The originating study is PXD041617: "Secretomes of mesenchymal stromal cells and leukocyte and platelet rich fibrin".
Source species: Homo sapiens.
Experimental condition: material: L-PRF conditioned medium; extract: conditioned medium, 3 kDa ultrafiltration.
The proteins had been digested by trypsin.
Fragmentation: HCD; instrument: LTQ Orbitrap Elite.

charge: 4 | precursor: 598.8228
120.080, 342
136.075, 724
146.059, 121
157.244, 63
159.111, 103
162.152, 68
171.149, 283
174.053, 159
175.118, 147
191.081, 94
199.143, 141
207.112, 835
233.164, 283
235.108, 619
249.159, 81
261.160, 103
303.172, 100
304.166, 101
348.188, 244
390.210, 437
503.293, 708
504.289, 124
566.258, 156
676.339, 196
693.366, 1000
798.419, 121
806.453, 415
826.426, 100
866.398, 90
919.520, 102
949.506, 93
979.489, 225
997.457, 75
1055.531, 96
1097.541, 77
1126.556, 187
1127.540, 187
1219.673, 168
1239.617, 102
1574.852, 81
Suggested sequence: AYIFIDEAHITQALIW(kyn)LSQR
Estimated confidence: fairly high, 90%
Molecular formula: C111H170N28O31
Cleavages seen: 11 of 19
Protein: Alpha-2-macroglobulin (A2M, P01023)
Position in protein: 1054-1073
Neutral mass: 2391.262 Da
Peak identities:
175.118 → y1
303.172 → y2
390.210 → y3
503.293 → y4
693.366 → y5
806.453 → y6
919.520 → y7
1219.673 → y10
949.506 → y16(2+)
235.108 → b2
348.188 → b3
676.339 → y5-NH3
207.112 → a2
233.164 → IF-CO internal
261.160 → IF internal
304.166 → IW(kyn) internal
120.080 → imm. F
136.075 → imm. Y